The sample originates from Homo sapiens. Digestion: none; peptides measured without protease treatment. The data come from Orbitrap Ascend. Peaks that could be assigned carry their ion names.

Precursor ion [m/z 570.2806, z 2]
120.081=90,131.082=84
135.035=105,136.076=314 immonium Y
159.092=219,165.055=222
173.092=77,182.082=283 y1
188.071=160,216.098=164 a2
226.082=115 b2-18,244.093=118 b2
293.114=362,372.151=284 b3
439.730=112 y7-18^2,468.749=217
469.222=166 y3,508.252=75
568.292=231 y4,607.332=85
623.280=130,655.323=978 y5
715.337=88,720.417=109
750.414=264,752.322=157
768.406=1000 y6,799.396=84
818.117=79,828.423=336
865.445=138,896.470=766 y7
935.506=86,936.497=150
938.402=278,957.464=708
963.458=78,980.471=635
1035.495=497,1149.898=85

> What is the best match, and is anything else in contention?
NEQLSVMRY (very strong, 99%)

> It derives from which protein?
Echinoderm microtubule-associated protein-like 1 (EML1, O00423), residues 626 to 634; it is shared, with other genes numbering 1.